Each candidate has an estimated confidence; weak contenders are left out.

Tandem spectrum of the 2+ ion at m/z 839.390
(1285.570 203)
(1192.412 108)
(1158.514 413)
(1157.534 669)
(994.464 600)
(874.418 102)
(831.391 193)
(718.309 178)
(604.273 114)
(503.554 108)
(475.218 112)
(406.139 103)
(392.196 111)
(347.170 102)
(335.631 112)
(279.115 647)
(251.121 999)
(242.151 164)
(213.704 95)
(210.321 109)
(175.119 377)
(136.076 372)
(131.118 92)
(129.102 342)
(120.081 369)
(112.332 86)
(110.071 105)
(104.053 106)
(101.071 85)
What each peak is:
  101.071 imm(Q)
  104.053 imm(M)
  120.081 imm(F)
  136.076 imm(Y)
  175.119 y1
  242.151 LQ internal
  251.121 a2
  279.115 b2
  347.170 y3
  392.196 b3
  475.218 y4
  604.273 y5
  718.309 y6
  831.391 y7
  994.464 y8
  1157.534 y9
  1285.570 y10
Peptide call: MFLQYYLNEQGDR at M+1
Confidence in the match: very likely
PTMs: none
Matched intensity: 75%
Bond coverage: 10 of 12
From protein: H/ACA ribonucleoprotein complex subunit 3 (NOP10, Q9NPE3)
Residues: 1-13
Species: Homo sapiens
Precursor neutral mass: 1676.765 Da (M+1 peak)

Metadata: Species sampled: Homo sapiens. The protease used was trypsin. Fragmentation used: HCD.